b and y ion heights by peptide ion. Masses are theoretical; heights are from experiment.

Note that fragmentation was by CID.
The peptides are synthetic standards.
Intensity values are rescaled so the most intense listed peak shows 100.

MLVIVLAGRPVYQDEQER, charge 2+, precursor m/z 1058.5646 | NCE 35
<pre>
344.2002 (rel. int. 5) [b3]
432.2201 (rel. int. 6) [y3]
457.2843 (rel. int. 5) [b4]
525.8282 (rel. int. 1) [b10(2+)]
556.3527 (rel. int. 4) [b5]
561.2627 (rel. int. 37) [y4]
575.3625 (rel. int. 1) [b11(2+)]
582.2700 (rel. int. 2) [y9(2+)]
656.8941 (rel. int. 2) [b12(2+)]
660.3206 (rel. int. 2) [y10(2+)]
669.4368 (rel. int. 3) [b6]
676.2897 (rel. int. 3) [y5]
688.8313 (rel. int. 3) [y11(2+)]
720.9234 (rel. int. 1) [b13(2+)]
724.3499 (rel. int. 4) [y12(2+)]
740.4739 (rel. int. 3) [b7]
778.4369 (rel. int. 15) [b14(2+)]
780.8919 (rel. int. 5) [y13(2+)]
797.4954 (rel. int. 3) [b8]
804.3483 (rel. int. 3) [y6]
830.4261 (rel. int. 7) [y14(2+)]
886.9681 (rel. int. 7) [y15(2+)]
906.9875 (rel. int. 2) [b16(2+)]
936.5023 (rel. int. 6) [y16(2+)]
953.5965 (rel. int. 21) [b9]
967.4116 (rel. int. 10) [y7]
971.5088 (rel. int. 7) [b17(2+)]
993.0444 (rel. int. 8) [y17(2+)]
1050.6493 (rel. int. 19) [b10]
1066.4800 (rel. int. 2) [y8]
1149.7177 (rel. int. 8) [b11]
1163.5327 (rel. int. 50) [y9]
1312.7810 (rel. int. 5) [b12]
1319.6339 (rel. int. 2) [y10]
1376.6553 (rel. int. 3) [y11]
1440.8396 (rel. int. 8) [b13]
1555.8665 (rel. int. 100) [b14]
1560.7765 (rel. int. 1) [y13]
1684.9091 (rel. int. 17) [b15]
1812.9677 (rel. int. 3) [b16]
1942.0103 (rel. int. 22) [b17]
</pre>

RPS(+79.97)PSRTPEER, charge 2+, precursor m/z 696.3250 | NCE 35
<pre>
254.1611 (rel. int. 47) [b2]
303.1258 (rel. int. 2) [b5(2+)]
304.1616 (rel. int. 67) [y2]
316.1559 (rel. int. 2) [y5(2+)]
431.7002 (rel. int. 4) [b7(2+)]
433.2041 (rel. int. 6) [y3]
437.7225 (rel. int. 6) [y7(2+)]
486.2489 (rel. int. 4) [y8(2+)]
518.2123 (rel. int. 6) [b4]
530.2569 (rel. int. 10) [y4]
569.7480 (rel. int. 94) [y9(2+)]
605.2443 (rel. int. 6) [b5]
618.2744 (rel. int. 100) [y10(2+)]
631.3046 (rel. int. 13) [y5]
761.3454 (rel. int. 4) [b6]
787.4057 (rel. int. 3) [y6]
862.3931 (rel. int. 2) [b7]
959.4459 (rel. int. 11) [b8]
971.4905 (rel. int. 17) [y8]
1088.4884 (rel. int. 44) [b9]
1138.4889 (rel. int. 37) [y9]
1217.5310 (rel. int. 15) [b10]
1235.5416 (rel. int. 8) [y10]
</pre>

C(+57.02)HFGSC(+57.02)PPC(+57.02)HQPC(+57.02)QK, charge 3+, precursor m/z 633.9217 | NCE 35
<pre>
298.0968 (rel. int. 16) [b2]
399.1898 (rel. int. 2) [y6(2+)]
445.1653 (rel. int. 10) [b3]
532.2548 (rel. int. 14) [y4]
576.2579 (rel. int. 15) [y9(2+)]
589.2188 (rel. int. 2) [b5]
620.7259 (rel. int. 4) [b10(2+)]
656.2732 (rel. int. 5) [y10(2+)]
660.3134 (rel. int. 2) [y5]
684.7552 (rel. int. 9) [b11(2+)]
699.7892 (rel. int. 5) [y11(2+)]
728.2999 (rel. int. 42) [y12(2+)]
749.2494 (rel. int. 4) [b6]
797.3723 (rel. int. 3) [y6]
801.8342 (rel. int. 100) [y13(2+)]
813.2969 (rel. int. 3) [b13(2+)]
870.3636 (rel. int. 1) [y14(2+)]
877.3262 (rel. int. 6) [b14(2+)]
957.4030 (rel. int. 2) [y7]
1054.4557 (rel. int. 3) [y8]
1103.3856 (rel. int. 2) [b9]
1151.5084 (rel. int. 3) [y9]
</pre>

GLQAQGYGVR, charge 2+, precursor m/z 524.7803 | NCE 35
<pre>
171.1128 (rel. int. 7) [b2]
175.1190 (rel. int. 12) [y1]
274.1874 (rel. int. 7) [y2]
299.1714 (rel. int. 25) [b3]
331.2088 (rel. int. 47) [y3]
370.2085 (rel. int. 26) [b4]
439.7276 (rel. int. 100) [y8(2+)]
494.2722 (rel. int. 20) [y4]
496.2696 (rel. int. 2) [y9(2+)]
498.2671 (rel. int. 40) [b5]
551.2936 (rel. int. 79) [y5]
555.2885 (rel. int. 9) [b6]
679.3522 (rel. int. 46) [y6]
718.3519 (rel. int. 27) [b7]
750.3893 (rel. int. 75) [y7]
775.3734 (rel. int. 5) [b8]
874.4418 (rel. int. 25) [b9]
878.4479 (rel. int. 12) [y8]
</pre>

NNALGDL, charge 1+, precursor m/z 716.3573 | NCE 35
<pre>
229.0931 (rel. int. 20) [b2]
247.1288 (rel. int. 3) [y2]
300.1302 (rel. int. 70) [b3]
304.1503 (rel. int. 3) [y3]
413.2143 (rel. int. 63) [b4]
417.2344 (rel. int. 30) [y4]
470.2358 (rel. int. 21) [b5]
488.2715 (rel. int. 29) [y5]
585.2627 (rel. int. 100) [b6]
602.3144 (rel. int. 6) [y6]
</pre>

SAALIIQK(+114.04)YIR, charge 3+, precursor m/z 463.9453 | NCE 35
<pre>
159.0764 (rel. int. 5) [b2]
175.1190 (rel. int. 2) [y1]
230.1135 (rel. int. 4) [b3]
288.2030 (rel. int. 2) [y2]
343.1976 (rel. int. 4) [b4]
347.2057 (rel. int. 4) [y4(2+)]
411.2350 (rel. int. 7) [y5(2+)]
451.2664 (rel. int. 4) [y3]
456.2816 (rel. int. 1) [b5]
467.7771 (rel. int. 1) [y6(2+)]
524.3191 (rel. int. 22) [y7(2+)]
569.3657 (rel. int. 1) [b6]
580.8611 (rel. int. 22) [y8(2+)]
608.3585 (rel. int. 1) [b10(2+)]
616.3797 (rel. int. 100) [y9(2+)]
651.8983 (rel. int. 2) [y10(2+)]
693.4042 (rel. int. 3) [y4]
821.4628 (rel. int. 2) [y5]
934.5469 (rel. int. 1) [y6]
</pre>

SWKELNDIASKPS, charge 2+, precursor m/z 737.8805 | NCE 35
<pre>
274.1186 (rel. int. 7) [b2]
331.1976 (rel. int. 28) [y3]
402.2136 (rel. int. 4) [b3]
418.2296 (rel. int. 12) [y4]
437.2087 (rel. int. 2) [b7(2+)]
472.7560 (rel. int. 2) [y9(2+)]
489.2667 (rel. int. 21) [y5]
493.7507 (rel. int. 2) [b8(2+)]
529.2693 (rel. int. 3) [b9(2+)]
531.2562 (rel. int. 18) [b4]
537.2773 (rel. int. 3) [y10(2+)]
601.3248 (rel. int. 71) [y11(2+)]
602.3508 (rel. int. 28) [y6]
636.8328 (rel. int. 12) [b11(2+)]
644.3402 (rel. int. 19) [b5]
685.3591 (rel. int. 39) [b12(2+)]
694.3644 (rel. int. 12) [y12(2+)]
717.3777 (rel. int. 10) [y7]
758.3832 (rel. int. 7) [b6]
831.4207 (rel. int. 25) [y8]
873.4101 (rel. int. 27) [b7]
944.5048 (rel. int. 28) [y9]
986.4942 (rel. int. 28) [b8]
1057.5312 (rel. int. 40) [b9]
1073.5474 (rel. int. 44) [y10]
1144.5634 (rel. int. 52) [b10]
1201.6423 (rel. int. 12) [y11]
1272.6583 (rel. int. 100) [b11]
</pre>

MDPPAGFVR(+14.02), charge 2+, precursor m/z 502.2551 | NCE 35
<pre>
247.0747 (rel. int. 2) [b2]
344.1275 (rel. int. 1) [b3]
379.2214 (rel. int. 100) [y7(2+)]
436.7349 (rel. int. 1) [y8(2+)]
492.2929 (rel. int. 2) [y4]
660.3828 (rel. int. 2) [y6]
757.4355 (rel. int. 6) [y7]
</pre>

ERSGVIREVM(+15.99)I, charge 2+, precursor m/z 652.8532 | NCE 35
<pre>
399.7327 (rel. int. 12) [b7(2+)]
464.2540 (rel. int. 18) [b8(2+)]
513.7881 (rel. int. 12) [b9(2+)]
587.3058 (rel. int. 41) [b10(2+)]
588.3319 (rel. int. 100) [y10(2+)]
1019.5554 (rel. int. 12) [y9]
</pre>

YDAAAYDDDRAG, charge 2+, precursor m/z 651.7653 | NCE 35
<pre>
279.0975 (rel. int. 14) [b2]
303.1775 (rel. int. 7) [y3]
350.1347 (rel. int. 22) [b3]
406.1645 (rel. int. 7) [y7(2+)]
418.2045 (rel. int. 26) [y4]
421.1718 (rel. int. 14) [b4]
441.6830 (rel. int. 4) [y8(2+)]
477.2016 (rel. int. 3) [y9(2+)]
492.2089 (rel. int. 29) [b5]
512.7202 (rel. int. 11) [y10(2+)]
533.2314 (rel. int. 16) [y5]
570.2336 (rel. int. 4) [y11(2+)]
578.7307 (rel. int. 13) [b10(2+)]
614.2493 (rel. int. 25) [b11(2+)]
770.2991 (rel. int. 6) [b7]
811.3217 (rel. int. 100) [y7]
882.3588 (rel. int. 61) [y8]
885.3261 (rel. int. 4) [b8]
953.3959 (rel. int. 20) [y9]
1000.3530 (rel. int. 2) [b9]
1024.4330 (rel. int. 17) [y10]
1139.4600 (rel. int. 1) [y11]
1156.4541 (rel. int. 3) [b10]
</pre>

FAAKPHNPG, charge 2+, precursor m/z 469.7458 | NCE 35
<pre>
173.0921 (rel. int. 55) [y2]
219.1128 (rel. int. 18) [b2]
261.1270 (rel. int. 2) [y5(2+)]
287.1350 (rel. int. 14) [y3]
290.1499 (rel. int. 6) [b3]
326.6819 (rel. int. 2) [b6(2+)]
360.6930 (rel. int. 22) [y7(2+)]
383.7034 (rel. int. 67) [b7(2+)]
396.2116 (rel. int. 13) [y8(2+)]
418.2449 (rel. int. 10) [b4]
424.1939 (rel. int. 3) [y4]
432.2298 (rel. int. 23) [b8(2+)]
515.2977 (rel. int. 3) [b5]
521.2466 (rel. int. 23) [y5]
649.3416 (rel. int. 11) [y6]
652.3566 (rel. int. 31) [b6]
720.3787 (rel. int. 23) [y7]
766.3995 (rel. int. 100) [b7]
791.4158 (rel. int. 3) [y8]
</pre>

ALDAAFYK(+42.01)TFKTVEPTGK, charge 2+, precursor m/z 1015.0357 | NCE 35
<pre>
300.1554 (rel. int. 3) [b3]
305.1819 (rel. int. 1) [y3]
371.1925 (rel. int. 3) [b4]
402.2347 (rel. int. 62) [y4]
442.2296 (rel. int. 8) [b5]
512.2609 (rel. int. 3) [b9(2+)]
531.2773 (rel. int. 17) [y5]
554.3058 (rel. int. 1) [y10(2+)]
589.2980 (rel. int. 6) [b6]
630.3457 (rel. int. 12) [y6]
639.3586 (rel. int. 5) [y11(2+)]
649.8426 (rel. int. 3) [b11(2+)]
700.3665 (rel. int. 1) [b12(2+)]
720.8903 (rel. int. 5) [y12(2+)]
731.3934 (rel. int. 35) [y7]
749.9006 (rel. int. 1) [b13(2+)]
752.3614 (rel. int. 7) [b7]
859.4883 (rel. int. 26) [y8]
862.9484 (rel. int. 2) [b15(2+)]
865.4616 (rel. int. 56) [y15(2+)]
913.4722 (rel. int. 2) [b16(2+)]
922.4669 (rel. int. 21) [b8]
979.5171 (rel. int. 10) [y17(2+)]
1006.5568 (rel. int. 100) [y9]
1023.5146 (rel. int. 3) [b9]
1107.6045 (rel. int. 39) [y10]
1170.5830 (rel. int. 7) [b10]
1277.7100 (rel. int. 29) [y11]
1298.6780 (rel. int. 6) [b11]
1399.7256 (rel. int. 4) [b12]
1440.7733 (rel. int. 22) [y12]
1498.7941 (rel. int. 7) [b13]
1587.8417 (rel. int. 8) [y13]
1627.8367 (rel. int. 24) [b14]
1658.8788 (rel. int. 2) [y14]
</pre>

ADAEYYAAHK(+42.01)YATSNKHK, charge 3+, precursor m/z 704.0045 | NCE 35
<pre>
258.1085 (rel. int. 6) [b3]
284.1717 (rel. int. 6) [y2]
357.6983 (rel. int. 3) [y6(2+)]
387.1510 (rel. int. 8) [b4]
393.2169 (rel. int. 2) [y7(2+)]
412.2667 (rel. int. 2) [y3]
474.7485 (rel. int. 2) [y8(2+)]
496.7090 (rel. int. 4) [b9(2+)]
526.3096 (rel. int. 7) [y4]
550.2144 (rel. int. 8) [b5]
559.8013 (rel. int. 6) [y9(2+)]
581.7618 (rel. int. 3) [b10(2+)]
613.3416 (rel. int. 7) [y5]
628.3307 (rel. int. 12) [y10(2+)]
663.2935 (rel. int. 16) [b11(2+)]
698.8120 (rel. int. 1) [b12(2+)]
713.2777 (rel. int. 2) [b6]
714.3893 (rel. int. 7) [y6]
749.3359 (rel. int. 3) [b13(2+)]
780.8995 (rel. int. 72) [y13(2+)]
784.3148 (rel. int. 4) [b7]
785.4265 (rel. int. 9) [y7]
792.8519 (rel. int. 2) [b14(2+)]
849.8734 (rel. int. 1) [b15(2+)]
855.3519 (rel. int. 3) [b8]
862.4312 (rel. int. 100) [y14(2+)]
913.9208 (rel. int. 3) [b16(2+)]
926.9525 (rel. int. 43) [y15(2+)]
948.4897 (rel. int. 7) [y8]
962.4710 (rel. int. 43) [y16(2+)]
982.4503 (rel. int. 8) [b17(2+)]
992.4108 (rel. int. 5) [b9]
1019.9845 (rel. int. 4) [y17(2+)]
1162.5164 (rel. int. 2) [b10]
1325.5797 (rel. int. 2) [b11]
1326.6913 (rel. int. 2) [y11]
1396.6168 (rel. int. 2) [b12]
1497.6644 (rel. int. 2) [b13]
</pre>